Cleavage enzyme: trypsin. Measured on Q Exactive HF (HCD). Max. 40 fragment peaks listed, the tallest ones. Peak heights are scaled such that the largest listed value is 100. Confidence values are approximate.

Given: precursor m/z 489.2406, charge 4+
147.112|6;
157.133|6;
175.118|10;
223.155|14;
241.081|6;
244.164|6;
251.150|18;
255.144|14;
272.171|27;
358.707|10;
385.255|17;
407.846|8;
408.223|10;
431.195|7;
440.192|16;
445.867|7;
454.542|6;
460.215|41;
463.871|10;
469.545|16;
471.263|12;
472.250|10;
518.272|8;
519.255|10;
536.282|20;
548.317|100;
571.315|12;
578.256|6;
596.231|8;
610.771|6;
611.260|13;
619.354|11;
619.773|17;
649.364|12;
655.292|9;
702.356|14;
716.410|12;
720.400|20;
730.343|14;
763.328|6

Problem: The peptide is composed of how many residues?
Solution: Residues: 16.

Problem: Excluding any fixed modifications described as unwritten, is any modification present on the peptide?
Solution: None to report.

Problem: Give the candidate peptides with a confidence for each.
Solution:
1. HLDDDEDRKNPAYIPR - firm, 99%

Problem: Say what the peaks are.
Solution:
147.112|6 unassigned;
157.133|6 unassigned;
175.118|10 y1;
223.155|14 a2;
241.081|6 unassigned;
244.164|6 unassigned;
251.150|18 b2;
255.144|14 y2-NH3;
272.171|27 y2;
358.707|10 y6^2+;
385.255|17 y3;
407.846|8 unassigned;
408.223|10 unassigned;
431.195|7 unassigned;
440.192|16 unassigned;
445.867|7 b11^3+;
454.542|6 unassigned;
460.215|41 unassigned;
463.871|10 unassigned;
469.545|16 b12^3+;
471.263|12 y8-NH3^2+;
472.250|10 unassigned;
518.272|8 unassigned;
519.255|10 unassigned;
536.282|20 unassigned;
548.317|100 y4;
571.315|12 unassigned;
578.256|6 unassigned;
596.231|8 b5;
610.771|6 b10-H2O^2+;
611.260|13 b10-NH3^2+;
619.354|11 y5;
619.773|17 b10^2+;
649.364|12 unassigned;
655.292|9 unassigned;
702.356|14 unassigned;
716.410|12 y6;
720.400|20 unassigned;
730.343|14 unassigned;
763.328|6 unassigned

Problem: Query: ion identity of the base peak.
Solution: m/z 548.317: y4, the last 4 residues (YIPR), charge 1+.

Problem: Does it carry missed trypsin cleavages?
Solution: Yes; the enzyme missed 2, after R8 and K9.

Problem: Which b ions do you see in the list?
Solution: b2, b5, b10, b11 and b12.

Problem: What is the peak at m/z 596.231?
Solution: Peak m/z 596.231 -> b5: the first 5 residues (HLDDD), charge 1+.